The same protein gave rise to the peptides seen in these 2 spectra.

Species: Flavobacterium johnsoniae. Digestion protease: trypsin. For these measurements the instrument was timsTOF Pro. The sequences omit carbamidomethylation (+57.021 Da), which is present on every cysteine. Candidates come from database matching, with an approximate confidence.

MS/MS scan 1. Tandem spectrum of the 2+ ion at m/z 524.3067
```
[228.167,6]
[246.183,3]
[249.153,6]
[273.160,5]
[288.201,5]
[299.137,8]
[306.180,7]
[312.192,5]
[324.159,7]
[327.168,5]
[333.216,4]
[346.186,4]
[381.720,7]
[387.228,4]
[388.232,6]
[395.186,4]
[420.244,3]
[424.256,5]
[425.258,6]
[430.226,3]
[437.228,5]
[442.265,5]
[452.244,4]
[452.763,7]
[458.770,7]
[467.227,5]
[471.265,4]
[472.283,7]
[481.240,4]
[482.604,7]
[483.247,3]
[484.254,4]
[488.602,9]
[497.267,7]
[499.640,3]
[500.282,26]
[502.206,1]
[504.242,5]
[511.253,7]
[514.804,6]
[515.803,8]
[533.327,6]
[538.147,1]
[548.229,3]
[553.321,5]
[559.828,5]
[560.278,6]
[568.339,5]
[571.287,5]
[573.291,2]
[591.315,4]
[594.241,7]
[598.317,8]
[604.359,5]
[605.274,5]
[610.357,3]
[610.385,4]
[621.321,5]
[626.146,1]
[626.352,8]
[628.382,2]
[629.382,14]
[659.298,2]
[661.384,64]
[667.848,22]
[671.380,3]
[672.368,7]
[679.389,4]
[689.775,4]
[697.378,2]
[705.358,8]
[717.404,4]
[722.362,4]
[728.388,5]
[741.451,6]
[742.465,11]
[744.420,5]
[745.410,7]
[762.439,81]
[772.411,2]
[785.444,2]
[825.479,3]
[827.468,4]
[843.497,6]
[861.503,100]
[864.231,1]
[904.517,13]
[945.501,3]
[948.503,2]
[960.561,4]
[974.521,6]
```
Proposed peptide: SVVTGAISSVK [almost certain, 99%]
Peaks accounted for:
mz,ion
246.183,y2
333.216,y3
381.720,y8++
387.228,b4
420.244,y4
472.283,y10-NH3++
497.267,b6-H2O
533.327,y5
604.359,y6
610.357,b7-H2O
661.384,y7
697.378,b8-H2O
744.420,y8-H2O
745.410,y8-NH3
762.439,y8
843.497,y9-H2O
861.503,y9
960.561,y10

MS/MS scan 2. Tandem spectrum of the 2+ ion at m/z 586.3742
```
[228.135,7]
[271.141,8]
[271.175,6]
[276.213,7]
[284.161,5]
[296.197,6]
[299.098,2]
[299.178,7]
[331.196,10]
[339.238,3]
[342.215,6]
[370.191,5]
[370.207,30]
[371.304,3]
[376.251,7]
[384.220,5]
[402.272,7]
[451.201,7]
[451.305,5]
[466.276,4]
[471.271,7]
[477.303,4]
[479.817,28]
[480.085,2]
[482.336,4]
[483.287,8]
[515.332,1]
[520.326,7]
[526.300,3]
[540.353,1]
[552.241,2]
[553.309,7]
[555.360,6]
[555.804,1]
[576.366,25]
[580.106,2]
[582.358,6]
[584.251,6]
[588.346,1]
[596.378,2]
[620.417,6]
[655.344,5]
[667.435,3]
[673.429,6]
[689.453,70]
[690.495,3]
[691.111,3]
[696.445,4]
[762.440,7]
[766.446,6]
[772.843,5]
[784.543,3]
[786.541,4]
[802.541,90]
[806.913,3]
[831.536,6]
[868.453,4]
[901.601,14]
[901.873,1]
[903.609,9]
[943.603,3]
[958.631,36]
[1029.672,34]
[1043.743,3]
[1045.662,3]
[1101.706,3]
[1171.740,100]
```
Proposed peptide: AAAGVIIVTTKK [almost certain, 98%]
Peaks accounted for:
mz,ion
228.135,internal-AGV
271.141,b4
331.196,internal-TTK
342.215,a5
370.207,b5
376.251,y3
451.305,y8++
477.303,y4
479.817,y9++
483.287,b6
515.332,y10++
576.366,y5
596.378,b7
689.453,y6
784.543,y7-H2O
802.541,y7
901.601,y8
958.631,y9
1029.672,y10
1171.740,parent

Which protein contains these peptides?
TonB-linked outer membrane protein, SusC/RagA family (SAMN05444388_101374, A0A1M5GE35).

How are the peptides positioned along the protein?
SVVTGAISSVK (116-126), AAAGVIIVTTKK (218-229).

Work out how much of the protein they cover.
Sequence coverage is 2% (23 of 1049 residues).